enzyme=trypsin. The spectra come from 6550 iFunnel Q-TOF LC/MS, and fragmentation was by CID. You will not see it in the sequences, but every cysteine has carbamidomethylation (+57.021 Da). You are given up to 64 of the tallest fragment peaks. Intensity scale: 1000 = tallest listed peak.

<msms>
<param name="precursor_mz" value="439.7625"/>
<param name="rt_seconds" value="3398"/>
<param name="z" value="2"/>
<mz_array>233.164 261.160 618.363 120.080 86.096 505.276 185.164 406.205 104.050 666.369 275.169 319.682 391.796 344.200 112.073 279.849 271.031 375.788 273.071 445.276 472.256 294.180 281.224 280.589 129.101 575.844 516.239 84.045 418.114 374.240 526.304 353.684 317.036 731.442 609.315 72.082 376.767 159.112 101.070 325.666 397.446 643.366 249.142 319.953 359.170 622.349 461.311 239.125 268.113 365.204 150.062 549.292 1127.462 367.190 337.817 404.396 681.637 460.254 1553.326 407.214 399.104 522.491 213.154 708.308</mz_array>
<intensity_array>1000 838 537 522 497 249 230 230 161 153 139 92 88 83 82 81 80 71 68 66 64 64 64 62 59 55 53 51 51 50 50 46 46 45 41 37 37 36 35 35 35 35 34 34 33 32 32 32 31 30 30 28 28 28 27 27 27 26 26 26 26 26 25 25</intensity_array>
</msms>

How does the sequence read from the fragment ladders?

For the precursor at m/z 439.7625 in charge state 2+, the neutral mass is 877.510 Da.

Take water plus a proton (19.018) as the start and read the y series from the C-terminus:
y2 275.169: +256.151 = a gap that may be K + Q (this step gives no order)
y3 406.205: +131.036 = M
y4 505.276: +99.071 = V
y5 618.363: +113.087 = L/I
y6 731.442: +113.079 = L/I
Whole peptide (MH+) minus the last y ion: 147.08 = F

b-ion ladder, read starting at the N-terminus, from a single proton (1.007):
b2 261.160: +260.153 = a gap that may be F + L/I (this step gives no order)
b3 374.240: +113.080 = L/I

These singly charged ions give only part of the sequence: FLLVM(256.151 Da). Each L may be isoleucine.

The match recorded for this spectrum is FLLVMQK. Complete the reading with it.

The gap of 256.151 is QK, calculated 256.154.
Whole peptide: calculated 877.510 Da, measured 877.510.

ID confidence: very strong
Peak labels:
ion	m/z
y2	275.169
y3	406.205
y4	505.276
y5	618.363
y6	731.442
b2	261.160
b3	374.240
y1-H2O	129.101
a2	233.164
internal LVM	344.200
internal VMQ	359.170
internal LVMQ	472.256
immonium Q-NH3	84.045
immonium L/I	86.096
immonium Q	101.070
immonium M	104.050
immonium F	120.080